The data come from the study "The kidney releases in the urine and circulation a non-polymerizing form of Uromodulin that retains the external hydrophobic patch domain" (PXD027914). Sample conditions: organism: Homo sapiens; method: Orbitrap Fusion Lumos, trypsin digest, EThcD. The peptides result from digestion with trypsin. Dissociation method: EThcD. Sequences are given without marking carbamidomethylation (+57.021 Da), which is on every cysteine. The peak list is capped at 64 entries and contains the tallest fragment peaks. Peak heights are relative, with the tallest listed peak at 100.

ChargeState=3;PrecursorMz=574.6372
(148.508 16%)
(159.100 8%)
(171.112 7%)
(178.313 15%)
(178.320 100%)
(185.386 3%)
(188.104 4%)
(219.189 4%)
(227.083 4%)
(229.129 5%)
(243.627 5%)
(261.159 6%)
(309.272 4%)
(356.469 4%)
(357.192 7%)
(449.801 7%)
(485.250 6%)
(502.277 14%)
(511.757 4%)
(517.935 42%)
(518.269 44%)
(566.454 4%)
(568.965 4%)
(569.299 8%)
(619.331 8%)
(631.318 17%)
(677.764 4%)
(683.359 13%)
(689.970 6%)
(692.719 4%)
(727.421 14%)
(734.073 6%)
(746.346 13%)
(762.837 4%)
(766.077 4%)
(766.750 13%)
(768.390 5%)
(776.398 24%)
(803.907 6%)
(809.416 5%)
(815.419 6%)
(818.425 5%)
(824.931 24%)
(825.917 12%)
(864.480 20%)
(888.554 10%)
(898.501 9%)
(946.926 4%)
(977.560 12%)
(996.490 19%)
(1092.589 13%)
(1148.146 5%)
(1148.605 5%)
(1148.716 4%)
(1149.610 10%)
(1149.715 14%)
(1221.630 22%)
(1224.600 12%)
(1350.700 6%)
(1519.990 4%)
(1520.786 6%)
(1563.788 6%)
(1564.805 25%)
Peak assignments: 619.331 y10(2+) | 683.359 y11(2+) +Q | 776.398 y12(2+) +W | 517.935 y12(3+) | 159.100 z1 +R | 727.421 z6 | 864.480 z7 +H | 977.560 z8 +L | 1092.589 z9 +D | 1221.630 z10 +E | 768.390 z12(2+) +WQ | 824.931 z13(2+) +L | 171.112 b2 +GL | 357.192 b3 +W | 485.250 b4 +Q | 502.277 c4 | 631.318 c5 +E | 746.346 c6 +D | 996.490 c8 +LH | 1224.600 c10 +LD | 1564.805 c13 +NLL | 1350.700 z11+H | 568.965 precursor-NH3(3+) | 518.269 y12(3+) isotope | 569.299 precursor-NH3(3+) isotope
Top candidate: GLWQEDLHLDNLLR - 99%
Modifications: none; Calculated monoisotopic mass: 1720.8897 Da; Precursor error: +0.1 ppm